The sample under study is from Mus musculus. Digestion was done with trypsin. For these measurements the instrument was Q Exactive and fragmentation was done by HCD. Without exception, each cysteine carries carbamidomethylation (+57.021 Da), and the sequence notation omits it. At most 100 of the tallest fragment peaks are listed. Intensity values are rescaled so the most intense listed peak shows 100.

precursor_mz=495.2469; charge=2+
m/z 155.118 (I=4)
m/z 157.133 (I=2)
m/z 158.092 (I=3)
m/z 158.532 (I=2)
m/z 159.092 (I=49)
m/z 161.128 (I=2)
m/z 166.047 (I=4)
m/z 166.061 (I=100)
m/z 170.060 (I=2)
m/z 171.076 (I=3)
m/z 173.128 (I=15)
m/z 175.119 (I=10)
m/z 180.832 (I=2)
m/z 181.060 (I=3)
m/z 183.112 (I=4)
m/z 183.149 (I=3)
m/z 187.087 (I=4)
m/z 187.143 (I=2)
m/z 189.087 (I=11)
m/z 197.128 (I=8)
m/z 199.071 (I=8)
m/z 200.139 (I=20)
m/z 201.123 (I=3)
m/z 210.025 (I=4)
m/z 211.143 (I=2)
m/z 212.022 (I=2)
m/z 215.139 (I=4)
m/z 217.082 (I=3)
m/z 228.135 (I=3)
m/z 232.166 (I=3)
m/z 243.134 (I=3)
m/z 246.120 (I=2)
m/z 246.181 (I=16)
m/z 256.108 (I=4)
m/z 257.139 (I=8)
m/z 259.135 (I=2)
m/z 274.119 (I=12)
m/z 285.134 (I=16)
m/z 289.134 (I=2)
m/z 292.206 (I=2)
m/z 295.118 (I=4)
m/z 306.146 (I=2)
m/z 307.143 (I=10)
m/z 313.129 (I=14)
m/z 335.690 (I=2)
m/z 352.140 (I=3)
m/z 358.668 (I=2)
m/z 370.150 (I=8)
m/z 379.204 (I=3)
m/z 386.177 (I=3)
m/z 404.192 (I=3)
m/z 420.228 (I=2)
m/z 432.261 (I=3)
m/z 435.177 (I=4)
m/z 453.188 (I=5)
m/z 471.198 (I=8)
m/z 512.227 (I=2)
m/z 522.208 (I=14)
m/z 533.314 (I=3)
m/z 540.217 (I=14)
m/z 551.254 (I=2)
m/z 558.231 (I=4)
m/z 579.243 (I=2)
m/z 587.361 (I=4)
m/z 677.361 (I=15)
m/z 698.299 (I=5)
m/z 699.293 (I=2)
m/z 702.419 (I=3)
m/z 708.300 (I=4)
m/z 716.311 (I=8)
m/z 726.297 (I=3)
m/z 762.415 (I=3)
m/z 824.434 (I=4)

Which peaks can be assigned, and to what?
y2 246.181, y3 432.261, y6 677.361, y7 824.434, b1 166.061, b2 313.129, b3 370.150, b4 471.198, b5 558.231, b2-H2O 295.118, b3-H2O 352.140, b4-H2O 453.188, b5-H2O 540.217, b6-H2O 726.297, a2 285.134, internal-TS-H2O 171.076, internal-TS 189.087, internal-SW-H2O 256.108, internal-SW 274.119, internal-FGT 306.146, W immonium 159.092

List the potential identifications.
(fo)-HFGTSWVK
P(correct): 0.90

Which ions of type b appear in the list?
b1, b2, b3, b4 and b5.

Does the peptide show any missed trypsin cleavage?
No missed sites.

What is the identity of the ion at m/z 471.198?
Identity of m/z 471.198: b4 - the first 4 residues (HFGT), charge 1+.

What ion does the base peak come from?
The ion observed at m/z 166.061 is b1. It represents the first residue (H), charge 1+.